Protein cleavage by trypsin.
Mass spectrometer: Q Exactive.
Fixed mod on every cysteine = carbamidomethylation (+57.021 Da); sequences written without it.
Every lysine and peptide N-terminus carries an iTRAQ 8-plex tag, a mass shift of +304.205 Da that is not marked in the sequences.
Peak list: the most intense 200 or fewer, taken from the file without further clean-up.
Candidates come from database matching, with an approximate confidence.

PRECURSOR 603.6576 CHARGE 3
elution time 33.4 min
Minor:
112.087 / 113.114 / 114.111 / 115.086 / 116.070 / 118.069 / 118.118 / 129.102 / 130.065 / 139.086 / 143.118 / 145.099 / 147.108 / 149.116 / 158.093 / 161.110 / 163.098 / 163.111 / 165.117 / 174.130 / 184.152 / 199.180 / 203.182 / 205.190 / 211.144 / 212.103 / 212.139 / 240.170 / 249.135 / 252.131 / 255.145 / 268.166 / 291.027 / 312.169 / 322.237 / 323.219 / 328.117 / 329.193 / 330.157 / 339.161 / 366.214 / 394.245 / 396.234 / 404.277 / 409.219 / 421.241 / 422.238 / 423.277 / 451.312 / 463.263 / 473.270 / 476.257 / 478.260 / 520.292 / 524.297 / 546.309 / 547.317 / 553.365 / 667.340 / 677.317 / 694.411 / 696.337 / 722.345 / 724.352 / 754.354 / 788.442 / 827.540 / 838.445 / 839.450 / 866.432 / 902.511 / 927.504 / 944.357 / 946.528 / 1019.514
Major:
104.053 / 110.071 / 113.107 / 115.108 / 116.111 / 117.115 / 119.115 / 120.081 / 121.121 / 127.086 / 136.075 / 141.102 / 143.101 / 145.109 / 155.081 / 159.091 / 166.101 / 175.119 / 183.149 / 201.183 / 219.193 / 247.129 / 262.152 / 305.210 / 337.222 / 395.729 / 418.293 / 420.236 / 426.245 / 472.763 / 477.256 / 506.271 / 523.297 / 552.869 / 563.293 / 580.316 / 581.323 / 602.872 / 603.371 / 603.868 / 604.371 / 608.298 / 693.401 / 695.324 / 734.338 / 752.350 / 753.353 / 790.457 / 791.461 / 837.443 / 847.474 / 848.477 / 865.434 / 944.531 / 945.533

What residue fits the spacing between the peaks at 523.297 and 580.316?
The gap comes to 57.019. The residue that fits is glycine (G), residue mass 57.021.

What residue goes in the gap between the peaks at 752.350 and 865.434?
The spacing comes out at 113.084. That corresponds to leucine or isoleucine (L/I), residue mass 113.084.

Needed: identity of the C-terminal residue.
Arginine (R)

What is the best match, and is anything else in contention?
DGMSGLPGPIGPPGPR (confidence 99%)

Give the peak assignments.
imm. M = 104.053, imm. R-NH3 = 112.087, reporter = 113.107, reporter = 113.114, reporter = 114.111, reporter = 115.108, reporter = 116.111, reporter = 117.115, reporter = 118.118, reporter = 119.115, reporter = 121.121, int PG-CO = 127.086, int PG = 155.081, y1-NH3 = 158.093, y1 = 175.119, int LP-CO = 183.149, int LP-CO isotope = 184.152, int LP = 211.144, int PGP = 252.131, y2-NH3 = 255.145, y5^2+ = 262.152, int GLP = 268.166, intact tag = 305.210, y3-NH3 = 312.169, y3 = 329.193, y8^2+ = 395.729, y8^2+ isotope = 396.234, y4-NH3 = 409.219, b1 = 420.236, b1 isotope = 421.241, int PGPIG = 422.238, y4 = 426.245, y10^2+ = 472.763, b2 = 477.256, b2 isotope = 478.260, y5-NH3 = 506.271, y5 = 523.297, y5 isotope = 524.297, y6-NH3 = 563.293, y6 = 580.316, y6 isotope = 581.323, b3 = 608.298, b4-H2O = 677.317, y7 = 693.401, y7 isotope = 694.411, b4 = 695.324, a5 = 724.352, b5-H2O = 734.338, b5 = 752.350, b5 isotope = 753.353, b5 2nd isotope = 754.354, y8 = 790.457, y8 isotope = 791.461, a6 = 837.443, a6 isotope = 838.445, a6 2nd isotope = 839.450, y9 = 847.474, y9 isotope = 848.477, b6 = 865.434, b6 isotope = 866.432, y10-NH3 = 927.504, y10 = 944.531, y10 isotope = 945.533, y10 2nd isotope = 946.528, b8 = 1019.514

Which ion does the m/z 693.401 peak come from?
Peak m/z 693.401 -> y7: the last 7 residues (IGPPGPR), charge 1+.

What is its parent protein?
Collagen type I alpha 1 (COLlA1, E2GK07), residues 1138 to 1153.

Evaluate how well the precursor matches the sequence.
-2.6 ppm, based on a calculated m/z of 603.6592.